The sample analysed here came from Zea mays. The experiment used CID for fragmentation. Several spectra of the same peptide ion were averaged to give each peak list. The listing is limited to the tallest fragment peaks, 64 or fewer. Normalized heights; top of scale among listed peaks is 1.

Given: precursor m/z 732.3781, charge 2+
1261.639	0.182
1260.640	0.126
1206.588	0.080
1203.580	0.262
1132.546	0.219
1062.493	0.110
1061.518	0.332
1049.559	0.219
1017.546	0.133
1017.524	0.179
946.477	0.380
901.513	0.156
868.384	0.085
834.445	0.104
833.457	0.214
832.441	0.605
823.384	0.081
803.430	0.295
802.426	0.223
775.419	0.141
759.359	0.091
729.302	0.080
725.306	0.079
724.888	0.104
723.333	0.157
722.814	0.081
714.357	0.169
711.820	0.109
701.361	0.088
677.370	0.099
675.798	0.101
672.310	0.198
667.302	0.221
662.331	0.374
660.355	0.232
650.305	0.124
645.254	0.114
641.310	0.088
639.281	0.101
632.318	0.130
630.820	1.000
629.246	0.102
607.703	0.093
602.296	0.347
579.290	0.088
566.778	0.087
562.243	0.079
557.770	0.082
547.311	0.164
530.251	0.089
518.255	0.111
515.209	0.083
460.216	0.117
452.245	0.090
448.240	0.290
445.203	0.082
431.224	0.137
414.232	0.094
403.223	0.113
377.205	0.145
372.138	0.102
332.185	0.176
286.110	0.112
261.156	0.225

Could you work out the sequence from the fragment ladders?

The precursor, m/z 732.3781 with charge state 2+, has neutral mass 1462.742 Da.

y ions in order from the C-terminus, measured from water plus a proton (19.018):
y? 377.205: +358.187 = a gap, not read here
y? 448.240: +71.035 = A
y? 547.311: +99.071 = V
y? 662.331: +115.020 = D
y? 775.419: +113.088 = L/I
y? 832.441: +57.022 = G
y? 946.477: +114.036 = N
y? 1061.518: +115.041 = D
y? 1132.546: +71.028 = A
y? 1203.580: +71.034 = A
Whole peptide (MH+) minus the last y ion: 260.17 = possibly F + L/I

The b ions, taken from the N-terminus, build up from a proton (1.007):
b2 261.156: +260.149 = possibly F + L/I
b3 332.185: +71.029 = A
b4 403.223: +71.038 = A
b5 518.255: +115.032 = D

Partial sequence: [260.149]AADNGLDVA[358.187]. L is written for L/I.

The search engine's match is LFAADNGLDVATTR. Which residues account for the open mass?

LF accounts for the 260.149 gap (calc. 260.152).
TTR accounts for the 358.187 gap (calc. 358.196).
The whole peptide comes to 1462.742 Da, against 1462.742 measured.

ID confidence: secure
Peak annotations: 377.205 y3, 448.240 y4, 547.311 y5, 662.331 y6, 775.419 y7, 832.441 y8, 946.477 y9, 1061.518 y10, 1132.546 y11, 566.778 y11^2, 1203.580 y12, 602.296 y12^2, 261.156 b2, 332.185 b3, 403.223 b4, 518.255 b5, 431.224 y4-NH3, 557.770 y11-H2O^2, 667.302 y13-NH3^2, 672.310 b7-NH3, 833.457 y8 iso1